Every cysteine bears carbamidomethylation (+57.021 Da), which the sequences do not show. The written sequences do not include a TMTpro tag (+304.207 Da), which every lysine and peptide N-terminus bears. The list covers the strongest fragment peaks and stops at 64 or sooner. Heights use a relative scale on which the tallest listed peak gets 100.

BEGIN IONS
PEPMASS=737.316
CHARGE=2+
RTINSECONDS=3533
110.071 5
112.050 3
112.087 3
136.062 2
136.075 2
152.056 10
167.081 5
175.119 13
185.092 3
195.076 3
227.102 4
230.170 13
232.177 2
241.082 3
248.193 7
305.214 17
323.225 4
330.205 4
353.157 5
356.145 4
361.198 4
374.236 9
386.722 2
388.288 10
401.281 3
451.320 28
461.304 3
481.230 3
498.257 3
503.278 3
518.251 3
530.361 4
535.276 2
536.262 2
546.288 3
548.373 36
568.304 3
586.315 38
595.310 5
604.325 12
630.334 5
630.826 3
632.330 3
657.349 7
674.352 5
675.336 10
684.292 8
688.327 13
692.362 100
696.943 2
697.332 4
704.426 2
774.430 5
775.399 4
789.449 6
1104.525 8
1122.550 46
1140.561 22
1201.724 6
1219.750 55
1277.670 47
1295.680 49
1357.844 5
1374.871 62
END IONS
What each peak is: y1 (175.119) | y2 (361.198) | y3 (498.257) | y4 (595.310) | y5 (692.362) | y3-NH3 (481.230) | y5-NH3 (675.336) | y6-H3PO4 (775.399) | b2-H3PO4 (503.278) | b3-H3PO4 (684.292) | p-H3PO4 2+ (688.327) | int(PPHW) (518.251) | imm(H) (110.071) | imm(R-NH3) (112.087) | intact tag (305.214)
Putative IDs:
#1 S(ph)ET(ph)PPHWR 0.99
Elemental formula: C53[13C]7H91N15[15N]2O22P2
Calculated mass: 1472.6175 Da
Intensity explained: 25%
Backbone bonds with an ion: 5 of 7
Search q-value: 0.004
Organism: Mus musculus
Neutral mass: 1472.617 Da

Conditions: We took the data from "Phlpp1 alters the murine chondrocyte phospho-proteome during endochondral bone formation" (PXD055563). The sample derives from Mus musculus. Recorded for this sample: material: chondrocytes; extract: phosphopeptide enriched (Fe-NTA); fraction: 04. Enzymatic digestion was performed using trypsin. Spectra from Orbitrap Fusion Lumos.